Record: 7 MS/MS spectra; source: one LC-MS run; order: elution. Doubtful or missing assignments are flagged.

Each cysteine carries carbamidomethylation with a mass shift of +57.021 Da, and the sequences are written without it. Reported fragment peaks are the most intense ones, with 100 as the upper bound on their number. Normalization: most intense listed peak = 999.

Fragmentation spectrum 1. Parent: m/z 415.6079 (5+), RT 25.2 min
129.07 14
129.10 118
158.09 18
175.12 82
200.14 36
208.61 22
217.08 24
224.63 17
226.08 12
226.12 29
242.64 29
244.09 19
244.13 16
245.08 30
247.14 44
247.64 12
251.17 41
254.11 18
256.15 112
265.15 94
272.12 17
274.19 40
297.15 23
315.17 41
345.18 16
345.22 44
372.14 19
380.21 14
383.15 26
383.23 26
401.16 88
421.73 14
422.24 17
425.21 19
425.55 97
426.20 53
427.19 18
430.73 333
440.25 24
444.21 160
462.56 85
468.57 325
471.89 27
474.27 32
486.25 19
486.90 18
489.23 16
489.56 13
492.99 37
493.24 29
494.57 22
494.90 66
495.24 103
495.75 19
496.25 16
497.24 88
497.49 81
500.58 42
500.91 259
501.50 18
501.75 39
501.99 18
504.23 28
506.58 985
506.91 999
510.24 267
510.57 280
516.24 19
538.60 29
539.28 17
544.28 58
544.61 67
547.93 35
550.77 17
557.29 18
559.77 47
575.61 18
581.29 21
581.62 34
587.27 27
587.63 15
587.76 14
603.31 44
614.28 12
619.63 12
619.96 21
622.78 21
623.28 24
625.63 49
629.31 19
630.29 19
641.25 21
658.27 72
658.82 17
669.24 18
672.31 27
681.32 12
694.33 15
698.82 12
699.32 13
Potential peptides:
1) AKDELNEREETREEAVR	99%
Elemental formula: C83H140N28O34; Precursor mass error: -2.7 ppm; Measured neutral mass: 2073.003 Da
What each peak is: 158.09 [y1-NH3], 175.12 [y1], 200.14 [b2], 274.19 [y2], 297.15 [b3-H2O], 315.17 [b3], 345.22 [y3], 380.21 [y6²⁺], 421.73 [y7-H2O²⁺], 425.55 [y10³⁺], 426.20 [b4-H2O], 430.73 [y7²⁺], 444.21 [b4], 468.57 [y11³⁺], 474.27 [y4], 486.25 [y8-H2O²⁺], 506.58 [y12³⁺], 506.91 [y12³⁺+i], 516.24 [internal-REET], 539.28 [b5-H2O], 544.28 [y13³⁺], 550.77 [y9-H2O²⁺], 557.29 [b5], 559.77 [y9²⁺], 603.31 [y5], 625.63 [y15³⁺], 629.31 [y10-NH3²⁺]

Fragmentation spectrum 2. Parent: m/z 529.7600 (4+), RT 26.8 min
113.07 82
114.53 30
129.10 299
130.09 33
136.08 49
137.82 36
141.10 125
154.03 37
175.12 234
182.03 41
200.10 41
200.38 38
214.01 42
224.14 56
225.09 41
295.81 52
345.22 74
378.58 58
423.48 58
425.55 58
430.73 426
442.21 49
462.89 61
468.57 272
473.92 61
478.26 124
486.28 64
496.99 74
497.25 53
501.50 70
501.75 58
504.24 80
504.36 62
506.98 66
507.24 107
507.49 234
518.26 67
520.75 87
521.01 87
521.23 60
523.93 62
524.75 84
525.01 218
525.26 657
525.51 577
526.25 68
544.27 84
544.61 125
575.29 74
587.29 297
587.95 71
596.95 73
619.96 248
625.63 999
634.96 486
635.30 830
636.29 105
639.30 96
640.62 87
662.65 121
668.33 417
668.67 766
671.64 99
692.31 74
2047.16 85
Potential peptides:
1) [+42.0106]-AKDELNEREETREEAVR	98%
Elemental formula: C85H142N28O35; Precursor mass error: -3.9 ppm; Measured neutral mass: 2115.011 Da
What each peak is: 175.12 [y1], 224.14 [b2-H2O], 345.22 [y3], 425.55 [y10³⁺], 430.73 [y7²⁺], 468.57 [y11³⁺], 501.50 [y16⁴⁺], 501.75 [y16⁴⁺+i], 525.26 [parent-H2O⁴⁺], 525.51 [parent-NH3⁴⁺], 544.27 [y13³⁺], 544.61 [y13³⁺+i], 587.29 [y14³⁺], 625.63 [y15³⁺], 668.33 [y16³⁺], 668.67 [y16³⁺+i]

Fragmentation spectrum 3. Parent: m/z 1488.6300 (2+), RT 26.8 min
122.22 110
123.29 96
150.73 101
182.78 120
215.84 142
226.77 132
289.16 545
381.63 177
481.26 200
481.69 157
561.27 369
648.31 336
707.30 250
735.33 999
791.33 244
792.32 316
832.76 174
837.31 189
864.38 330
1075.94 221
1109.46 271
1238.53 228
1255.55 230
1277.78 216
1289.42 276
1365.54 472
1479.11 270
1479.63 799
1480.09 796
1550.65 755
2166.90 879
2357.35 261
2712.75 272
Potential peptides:
1) QSSYSQQPYNNQGQQQNMESSGSQGGR via the M+1 peak	90%
Elemental formula: C117H179N41O49S; Measured neutral mass: 2975.245 Da (M+1 peak)
What each peak is: 289.16 [y3], 561.27 [y6], 648.31 [y7], 735.33 [y8], 791.33 [b7-H2O], 792.32 [b7-NH3], 864.38 [y9], 1109.46 [y11], 1255.55 [y23²⁺], 1479.11 [parent-H2O²⁺], 1479.63 [parent-NH3²⁺], 1550.65 [y15], 2166.90 [y20]

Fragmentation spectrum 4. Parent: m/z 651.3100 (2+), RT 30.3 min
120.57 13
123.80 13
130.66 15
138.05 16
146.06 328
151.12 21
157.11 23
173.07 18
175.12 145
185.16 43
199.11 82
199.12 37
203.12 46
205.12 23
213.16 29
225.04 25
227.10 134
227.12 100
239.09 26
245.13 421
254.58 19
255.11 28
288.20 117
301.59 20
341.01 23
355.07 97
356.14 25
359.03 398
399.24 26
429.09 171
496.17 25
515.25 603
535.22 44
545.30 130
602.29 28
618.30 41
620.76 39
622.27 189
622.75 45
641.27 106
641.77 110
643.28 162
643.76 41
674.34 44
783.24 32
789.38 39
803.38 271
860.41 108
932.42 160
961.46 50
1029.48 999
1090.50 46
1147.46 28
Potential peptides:
1) [+42.0106]-MVPEEEQELR	90%
Elemental formula: C54H88N14O21S; Precursor mass error: +6.5 ppm; Measured neutral mass: 1300.605 Da
What each peak is: 146.06 [a1], 157.11 [y1-H2O], 175.12 [y1], 199.11 [internal-PE-CO], 227.10 [internal-PE], 245.13 [a2], 255.11 [b2-H2O], 288.20 [y2], 356.14 [internal-PEE], 515.25 [y8²⁺], 545.30 [y4], 674.34 [y5], 803.38 [y6], 932.42 [y7], 1029.48 [y8]

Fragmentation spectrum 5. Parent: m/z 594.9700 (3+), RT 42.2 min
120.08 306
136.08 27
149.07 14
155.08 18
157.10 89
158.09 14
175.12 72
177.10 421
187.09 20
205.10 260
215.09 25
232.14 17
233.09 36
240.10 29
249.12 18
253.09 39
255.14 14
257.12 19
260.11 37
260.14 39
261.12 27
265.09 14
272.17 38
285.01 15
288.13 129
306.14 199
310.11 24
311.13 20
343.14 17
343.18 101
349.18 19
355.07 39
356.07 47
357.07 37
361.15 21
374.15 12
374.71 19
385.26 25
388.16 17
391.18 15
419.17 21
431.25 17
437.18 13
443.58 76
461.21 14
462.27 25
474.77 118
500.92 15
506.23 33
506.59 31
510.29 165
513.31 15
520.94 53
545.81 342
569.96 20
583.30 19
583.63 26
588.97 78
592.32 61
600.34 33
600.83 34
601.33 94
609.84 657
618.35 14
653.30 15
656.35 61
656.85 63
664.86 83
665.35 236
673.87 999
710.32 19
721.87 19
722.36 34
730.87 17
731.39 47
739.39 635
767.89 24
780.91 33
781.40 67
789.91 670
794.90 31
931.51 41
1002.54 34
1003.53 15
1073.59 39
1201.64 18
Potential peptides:
1) GFTMQQ[+0.9840]AASLRTSDLR	85%
Elemental formula: C74H123N23O26S; Precursor mass error: +8.5 ppm; Measured neutral mass: 1781.888 Da
What each peak is: 120.08 [imm. F], 158.09 [y1-NH3], 175.12 [y1], 177.10 [a2], 187.09 [b2-H2O], 205.10 [b2], 260.11 [internal-MQ], 288.13 [b3-H2O], 306.14 [b3], 419.17 [b4-H2O], 437.18 [b4], 588.97 [parent-H2O³⁺], 600.83 [y11-H2O²⁺], 601.33 [y11-NH3²⁺], 609.84 [y11²⁺], 664.86 [y12-H2O²⁺], 665.35 [y12-NH3²⁺], 673.87 [y12²⁺], 730.87 [y13-NH3²⁺], 739.39 [y13²⁺], 780.91 [y14-H2O²⁺], 781.40 [y14-NH3²⁺], 789.91 [y14²⁺], 1201.64 [y11-NH3]

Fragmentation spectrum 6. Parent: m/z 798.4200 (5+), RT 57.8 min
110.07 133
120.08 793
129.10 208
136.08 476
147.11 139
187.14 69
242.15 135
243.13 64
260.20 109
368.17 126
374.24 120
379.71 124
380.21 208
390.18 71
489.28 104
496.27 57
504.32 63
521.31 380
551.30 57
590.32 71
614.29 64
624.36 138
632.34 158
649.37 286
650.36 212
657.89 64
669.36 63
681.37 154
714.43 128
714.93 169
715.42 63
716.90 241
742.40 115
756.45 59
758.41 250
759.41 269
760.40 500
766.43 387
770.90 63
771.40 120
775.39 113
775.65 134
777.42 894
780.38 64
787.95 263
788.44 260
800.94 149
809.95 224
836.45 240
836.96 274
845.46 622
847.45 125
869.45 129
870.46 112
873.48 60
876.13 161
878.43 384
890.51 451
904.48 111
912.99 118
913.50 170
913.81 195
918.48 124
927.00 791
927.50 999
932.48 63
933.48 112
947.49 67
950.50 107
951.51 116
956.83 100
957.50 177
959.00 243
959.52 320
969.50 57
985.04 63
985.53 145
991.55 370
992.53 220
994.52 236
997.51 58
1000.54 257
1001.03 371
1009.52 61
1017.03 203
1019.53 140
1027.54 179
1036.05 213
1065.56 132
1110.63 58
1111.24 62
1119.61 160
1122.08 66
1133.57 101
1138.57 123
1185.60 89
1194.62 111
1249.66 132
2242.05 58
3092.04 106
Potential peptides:
1) VMHKQLLLFHNAVSAYFAGNQKQLEQTLQQFNIK via the M+1 peak	55%
2) VMHKQLLLFHNAVSAYFAGN[+0.9840]QKQLEQTLQQFNIK	25%
Measured neutral mass: 3987.064 Da (M+1 peak)
What each peak is, taking the likeliest candidate: 110.07 [imm. H], 120.08 [imm. F], 129.10 [y1-H2O], 136.08 [imm. Y], 147.11 [y1], 242.15 [internal-QL], 243.13 [internal-LE], 260.20 [y2], 368.17 [b3], 374.24 [y3], 496.27 [b4], 521.31 [y4], 551.30 [y9-H2O²⁺], 624.36 [b10²⁺], 632.34 [y5-NH3], 649.37 [y5], 681.37 [b11²⁺], 716.90 [b12²⁺], 760.40 [y6-NH3], 766.43 [b13²⁺], 777.42 [y6], 800.94 [b14-H2O²⁺], 809.95 [b14²⁺], 836.45 [b15-H2O²⁺], 836.96 [b15-NH3²⁺], 845.46 [b15²⁺], 873.48 [y14²⁺], 876.13 [b23³⁺], 890.51 [y7], 913.81 [b24³⁺], 918.48 [b16-NH3²⁺], 927.00 [b16²⁺], 927.50 [b16²⁺+i], 950.50 [y16-NH3²⁺], 956.83 [b25³⁺], 959.00 [y16²⁺], 985.53 [y17-H2O²⁺], 991.55 [y8], 994.52 [y17²⁺], 1000.54 [b17²⁺], 1027.54 [b18-NH3²⁺], 1036.05 [b18²⁺], 1110.63 [b9], 1119.61 [y9], 1185.60 [b21²⁺], 1249.66 [b22²⁺]

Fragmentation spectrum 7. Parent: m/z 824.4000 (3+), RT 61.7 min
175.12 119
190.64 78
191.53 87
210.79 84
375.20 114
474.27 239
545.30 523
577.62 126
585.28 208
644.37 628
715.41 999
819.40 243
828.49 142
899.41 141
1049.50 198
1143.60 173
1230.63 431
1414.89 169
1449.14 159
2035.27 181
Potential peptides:
1) [+42.0106]-ELQEMVQAQAASGEELAVAVAER	90%
Elemental formula: C103H171N29O39S; Precursor mass error: -9.2 ppm; Measured neutral mass: 2470.178 Da
What each peak is: 175.12 [y1], 375.20 [y3], 474.27 [y4], 545.30 [y5], 644.37 [y6], 715.41 [y7], 828.49 [y8], 1143.60 [y11], 1230.63 [y12]

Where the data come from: The sample was taken from Homo sapiens. The proteins were cleaved with trypsin. Acquired with HCD fragmentation.